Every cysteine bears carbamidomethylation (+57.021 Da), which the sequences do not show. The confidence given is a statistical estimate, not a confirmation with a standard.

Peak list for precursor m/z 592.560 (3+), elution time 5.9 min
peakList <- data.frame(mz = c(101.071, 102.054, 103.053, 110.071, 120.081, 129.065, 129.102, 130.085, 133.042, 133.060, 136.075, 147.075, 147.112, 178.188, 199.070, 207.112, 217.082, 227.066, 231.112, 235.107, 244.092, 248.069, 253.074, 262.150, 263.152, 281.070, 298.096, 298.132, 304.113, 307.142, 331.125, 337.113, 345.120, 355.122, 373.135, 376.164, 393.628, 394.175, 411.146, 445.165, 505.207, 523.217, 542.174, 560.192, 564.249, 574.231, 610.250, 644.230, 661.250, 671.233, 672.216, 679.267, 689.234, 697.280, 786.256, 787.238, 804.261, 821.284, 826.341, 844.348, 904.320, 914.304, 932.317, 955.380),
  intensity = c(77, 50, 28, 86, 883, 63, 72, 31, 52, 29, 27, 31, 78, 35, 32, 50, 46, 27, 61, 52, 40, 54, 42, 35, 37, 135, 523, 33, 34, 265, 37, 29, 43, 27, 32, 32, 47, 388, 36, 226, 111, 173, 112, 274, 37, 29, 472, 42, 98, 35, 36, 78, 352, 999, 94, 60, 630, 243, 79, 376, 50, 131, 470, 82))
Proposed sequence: CHFDEDQFSSESCK
Estimated confidence: 0.99
Modified residues: only the fixed ones
Molecular formula: C72H102N20O29S2
Monoisotopic mass: 1774.6563 Da
Explained intensity: 85%
Cleavages seen: 12 of 13
Neutral mass: 1774.658 Da
Assigned peaks: y6 697.280, imm(F) 120.081, b6 804.261, b2 298.096, y5 610.250, b7 932.317, y3 394.175, y7 844.348, b5 689.234, b4 560.192, y2 307.142, b3 445.165, y4 523.217, b7-18 914.304, y4-18 505.207, b6-18 786.256, imm(H) 110.071, y8-17 955.380, y7-18 826.341, y1 147.112, y6-18 679.267, imm(Q) 101.071, y1-18 129.102, int(SC) 248.069, int(FS) 235.107, a1 133.042, imm(E) 102.054, int(FS-28) 207.112, a7 904.320, b6-18(2+) 393.628, int(SE) 217.082, b5(2+) 345.120, int(DQ) 244.092, int(SSE) 304.113, y3-18 376.164, int(SE-18) 199.070, int(EDQ) 373.135, y1-17 130.085, int(EDQ-18) 355.122

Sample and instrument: Sample details: material: cells. The protease used was trypsin. Data acquired on Orbitrap Fusion Lumos.